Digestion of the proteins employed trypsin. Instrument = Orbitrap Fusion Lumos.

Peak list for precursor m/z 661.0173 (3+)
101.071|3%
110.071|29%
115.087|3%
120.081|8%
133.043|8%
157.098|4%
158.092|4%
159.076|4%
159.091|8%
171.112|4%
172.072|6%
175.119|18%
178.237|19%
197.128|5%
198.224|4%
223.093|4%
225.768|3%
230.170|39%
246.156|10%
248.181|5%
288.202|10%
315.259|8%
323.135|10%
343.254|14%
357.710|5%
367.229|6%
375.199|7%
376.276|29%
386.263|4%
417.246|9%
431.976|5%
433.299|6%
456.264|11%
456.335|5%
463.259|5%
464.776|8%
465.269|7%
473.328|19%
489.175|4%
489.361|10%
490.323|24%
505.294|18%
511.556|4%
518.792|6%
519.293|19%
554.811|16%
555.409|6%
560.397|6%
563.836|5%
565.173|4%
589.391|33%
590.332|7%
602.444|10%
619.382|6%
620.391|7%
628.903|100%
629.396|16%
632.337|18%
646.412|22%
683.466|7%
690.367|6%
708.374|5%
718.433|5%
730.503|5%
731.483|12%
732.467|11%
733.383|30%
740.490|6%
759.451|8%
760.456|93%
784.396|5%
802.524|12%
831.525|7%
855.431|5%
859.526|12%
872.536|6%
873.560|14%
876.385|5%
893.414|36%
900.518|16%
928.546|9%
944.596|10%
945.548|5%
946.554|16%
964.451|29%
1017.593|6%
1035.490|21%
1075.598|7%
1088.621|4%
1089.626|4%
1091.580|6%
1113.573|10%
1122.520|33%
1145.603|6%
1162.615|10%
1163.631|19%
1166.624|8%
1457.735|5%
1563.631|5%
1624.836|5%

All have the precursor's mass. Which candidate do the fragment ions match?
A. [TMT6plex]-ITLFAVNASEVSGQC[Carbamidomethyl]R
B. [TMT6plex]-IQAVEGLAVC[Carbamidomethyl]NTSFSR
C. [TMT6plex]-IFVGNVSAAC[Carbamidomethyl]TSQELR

Final answer: C, [TMT6plex]-IFVGNVSAAC[Carbamidomethyl]TSQELR.

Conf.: 0.99
Fragment matches:
175.119  y1
288.202  y2
417.246  y3
632.337  y5
733.383  y6
893.414  y7
964.451  y8
1035.490  y9
1122.520  y10
343.254  b1
490.323  b2
589.391  b3
646.412  b4
760.456  b5
859.526  b6
946.554  b7
1017.593  b8
1088.621  b9
158.092  y1-NH3
876.385  y7-NH3
928.546  b7-H2O
315.259  a1
831.525  a6
101.071  Imm-Q
120.081  Imm-F
133.043  Imm-C(cam)
230.170  tag ion
1089.626  b9 iso1